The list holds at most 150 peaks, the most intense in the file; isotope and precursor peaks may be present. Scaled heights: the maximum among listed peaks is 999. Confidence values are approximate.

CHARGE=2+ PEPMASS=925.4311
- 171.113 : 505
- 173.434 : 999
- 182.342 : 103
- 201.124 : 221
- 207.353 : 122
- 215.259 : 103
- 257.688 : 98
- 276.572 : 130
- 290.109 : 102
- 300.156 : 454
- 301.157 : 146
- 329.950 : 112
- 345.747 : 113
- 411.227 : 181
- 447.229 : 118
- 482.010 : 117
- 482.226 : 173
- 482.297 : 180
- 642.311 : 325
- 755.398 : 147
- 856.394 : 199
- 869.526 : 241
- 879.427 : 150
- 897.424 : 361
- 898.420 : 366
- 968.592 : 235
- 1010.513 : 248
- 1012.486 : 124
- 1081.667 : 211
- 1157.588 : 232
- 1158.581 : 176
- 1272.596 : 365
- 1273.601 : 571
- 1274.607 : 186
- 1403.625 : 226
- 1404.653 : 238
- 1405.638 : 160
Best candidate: GLEFMDFLEDELTYK
ID confidence: confident, 99%
Molecular formula: C85H124N16O28S
Calculated mass: 1848.8492 Da
Matched intensity: 49%
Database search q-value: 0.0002
Labelled peaks: b2 (171.113), b3 (300.156), b3 13C (301.157), y3 (411.227), b4 (447.229), y7-H2O (879.427), y7 (897.424), y7 13C (898.420), y8 (1010.513), y9 (1157.588), y9 13C (1158.581), y10 (1272.596), y10 13C (1273.601), y10 13C2 (1274.607), y11 (1403.625)

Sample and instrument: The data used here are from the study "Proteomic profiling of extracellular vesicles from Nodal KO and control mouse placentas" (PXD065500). Species sampled: Mus musculus. Experimental condition: material: placental extracellular vesicles; time: embryonic day 10.5; extract: size exclusion chromatography EVs, gel band. Proteolysis: trypsin. The peptides were measured on Orbitrap Fusion.